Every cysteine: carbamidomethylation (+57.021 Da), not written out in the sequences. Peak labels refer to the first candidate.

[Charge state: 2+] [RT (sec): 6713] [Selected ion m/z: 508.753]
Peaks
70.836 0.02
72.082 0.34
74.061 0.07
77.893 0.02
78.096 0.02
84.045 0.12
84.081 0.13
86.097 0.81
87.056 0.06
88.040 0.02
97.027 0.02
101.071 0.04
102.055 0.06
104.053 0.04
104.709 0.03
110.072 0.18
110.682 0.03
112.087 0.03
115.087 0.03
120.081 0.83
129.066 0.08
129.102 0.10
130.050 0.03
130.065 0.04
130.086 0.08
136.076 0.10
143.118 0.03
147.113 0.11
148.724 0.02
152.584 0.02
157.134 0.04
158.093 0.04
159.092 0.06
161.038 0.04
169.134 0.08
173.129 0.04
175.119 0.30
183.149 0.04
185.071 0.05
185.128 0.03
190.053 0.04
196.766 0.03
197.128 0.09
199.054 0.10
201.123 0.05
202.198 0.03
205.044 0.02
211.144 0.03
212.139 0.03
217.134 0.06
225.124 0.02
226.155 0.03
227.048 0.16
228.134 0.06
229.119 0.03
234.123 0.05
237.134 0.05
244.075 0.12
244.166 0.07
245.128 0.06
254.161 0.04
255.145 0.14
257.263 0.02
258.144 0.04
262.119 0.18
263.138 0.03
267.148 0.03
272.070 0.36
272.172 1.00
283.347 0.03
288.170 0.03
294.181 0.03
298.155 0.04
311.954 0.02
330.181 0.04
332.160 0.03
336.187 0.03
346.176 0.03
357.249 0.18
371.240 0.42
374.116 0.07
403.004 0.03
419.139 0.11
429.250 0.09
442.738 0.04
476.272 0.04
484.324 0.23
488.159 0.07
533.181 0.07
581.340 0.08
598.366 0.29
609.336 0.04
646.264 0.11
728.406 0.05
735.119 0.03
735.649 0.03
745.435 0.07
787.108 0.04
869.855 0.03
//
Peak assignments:
72.082 → V immonium
86.097 → L/I immonium
87.056 → N immonium
112.087 → R-NH3 immonium
120.081 → F immonium
158.093 → y1-NH3
169.134 → int VP-CO
175.119 → y1
197.128 → int VP
228.134 → int NL
234.123 → int FN-CO
244.075 → a2
254.161 → y2-H2O
255.145 → y2-NH3
262.119 → int FN
272.070 → b2
272.172 → y2
371.240 → y3
419.139 → b3
484.324 → y4
533.181 → b4
581.340 → y5-NH3
598.366 → y5
646.264 → b5
728.406 → y6-NH3
745.435 → y6
Top hit: CQ(-17.03)FNLVPR (90%)
Calculated mass: 1015.4909 Da | Intensity explained: 62% | Bonds covered: 6 of 7 | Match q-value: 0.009 | Observed mass: 1015.491 Da

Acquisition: Source species: Dicentrarchus labrax. Conditions of this sample: material: liver; time: 85 days of feeding. Proteins were digested with trypsin. Mass spectrometer: Q Exactive.